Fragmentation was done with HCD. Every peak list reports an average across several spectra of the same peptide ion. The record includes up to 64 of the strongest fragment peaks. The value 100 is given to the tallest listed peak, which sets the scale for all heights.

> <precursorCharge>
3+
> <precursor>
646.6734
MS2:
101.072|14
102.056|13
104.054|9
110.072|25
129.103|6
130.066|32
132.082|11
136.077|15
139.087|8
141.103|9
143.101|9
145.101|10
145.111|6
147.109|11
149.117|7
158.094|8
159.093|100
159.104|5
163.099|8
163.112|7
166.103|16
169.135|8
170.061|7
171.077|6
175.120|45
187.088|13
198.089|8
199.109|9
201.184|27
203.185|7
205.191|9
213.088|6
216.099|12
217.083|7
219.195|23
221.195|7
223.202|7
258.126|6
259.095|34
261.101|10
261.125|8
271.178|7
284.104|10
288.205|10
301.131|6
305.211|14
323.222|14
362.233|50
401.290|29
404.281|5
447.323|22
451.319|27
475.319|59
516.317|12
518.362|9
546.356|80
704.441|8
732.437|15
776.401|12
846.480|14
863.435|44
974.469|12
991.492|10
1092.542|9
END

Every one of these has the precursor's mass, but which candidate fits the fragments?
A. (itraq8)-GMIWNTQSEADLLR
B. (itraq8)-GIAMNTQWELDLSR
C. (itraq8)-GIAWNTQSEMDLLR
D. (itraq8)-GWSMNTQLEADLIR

The answer is C. Matching the b and y ions to the spectrum gives 5 for A, 4 for B, 13 for C and 5 for D.

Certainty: 0.99
Annotated peaks: y1 175.120 | y2 288.205 | y3 401.290 | y4 516.317 | y6 776.401 | y7 863.435 | y8 991.492 | y9 1092.542 | b1 362.233 | b2 475.319 | b3 546.356 | b4 732.437 | b5 846.480 | y1-NH3 158.094 | y2-NH3 271.178 | y8-NH3 974.469 | a2 447.323 | a3 518.362 | a4 704.441 | int. NT-H2O 198.089 | int. NT 216.099 | int. SE 217.083 | int. AW 258.126 | int. WN 301.131 | imm. Q 101.072 | imm. E 102.056 | imm. M 104.054 | imm. W 159.093 | cleaved tag 305.211